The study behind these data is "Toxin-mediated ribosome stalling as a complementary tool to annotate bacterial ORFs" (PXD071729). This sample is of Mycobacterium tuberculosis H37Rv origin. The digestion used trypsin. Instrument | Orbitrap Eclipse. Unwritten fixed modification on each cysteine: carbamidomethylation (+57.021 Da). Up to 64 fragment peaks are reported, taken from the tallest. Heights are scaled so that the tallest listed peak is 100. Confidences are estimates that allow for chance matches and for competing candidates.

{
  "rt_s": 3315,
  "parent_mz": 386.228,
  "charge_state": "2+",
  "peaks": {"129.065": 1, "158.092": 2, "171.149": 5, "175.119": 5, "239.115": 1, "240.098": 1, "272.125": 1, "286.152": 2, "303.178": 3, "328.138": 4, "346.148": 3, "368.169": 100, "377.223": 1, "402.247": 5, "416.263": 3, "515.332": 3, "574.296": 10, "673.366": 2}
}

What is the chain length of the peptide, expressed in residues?
The peptide has 8 residues.

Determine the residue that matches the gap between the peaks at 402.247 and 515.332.
The separation is 113.085, consistent with leucine or isoleucine (L/I) at residue mass 113.084.

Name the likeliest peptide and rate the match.
AQGIVAGR (confidence 0.95)

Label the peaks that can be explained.
y4 (402.247) | y1 (175.119) | y3 (303.178) | y5 (515.332) | y1-17 (158.092) | y3-17 (286.152) | b3-17 (240.098) | prec-18(2+) (377.223) | b3-18 (239.115)